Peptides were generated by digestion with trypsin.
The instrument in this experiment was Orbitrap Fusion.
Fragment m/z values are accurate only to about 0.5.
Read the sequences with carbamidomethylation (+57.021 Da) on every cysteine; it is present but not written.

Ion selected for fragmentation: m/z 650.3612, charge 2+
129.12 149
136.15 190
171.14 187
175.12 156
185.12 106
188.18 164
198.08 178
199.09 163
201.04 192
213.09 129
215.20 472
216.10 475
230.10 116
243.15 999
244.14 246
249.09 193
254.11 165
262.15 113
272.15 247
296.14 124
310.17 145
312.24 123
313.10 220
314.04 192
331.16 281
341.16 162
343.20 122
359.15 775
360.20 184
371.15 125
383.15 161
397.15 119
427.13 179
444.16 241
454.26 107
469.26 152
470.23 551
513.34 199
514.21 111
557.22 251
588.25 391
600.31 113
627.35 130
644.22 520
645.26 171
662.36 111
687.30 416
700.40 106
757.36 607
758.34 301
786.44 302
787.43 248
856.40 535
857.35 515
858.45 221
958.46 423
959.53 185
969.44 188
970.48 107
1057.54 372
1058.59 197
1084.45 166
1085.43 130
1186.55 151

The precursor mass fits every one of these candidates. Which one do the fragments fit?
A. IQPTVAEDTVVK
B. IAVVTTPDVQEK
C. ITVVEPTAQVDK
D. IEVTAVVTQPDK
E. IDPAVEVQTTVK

Answer: D, IEVTAVVTQPDK. Ion types: b and y; matched: 2 for A, 3 for B, 8 for C, 11 for D and 2 for E.

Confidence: 0.99
Ion assignments:
y(1)-H2O: 129.12
a(2): 215.20
b(2): 243.15
y(2): 262.15
y(3)-H2O: 341.16
y(3): 359.15
y(3) M+1: 360.20
y(4)-NH3: 470.23
b(5): 514.21
y(5): 588.25
y(6): 687.30
y(7): 786.44
y(9): 958.46
y(9) M+1: 959.53
y(10): 1057.54
y(10) M+1: 1058.59
y(11): 1186.55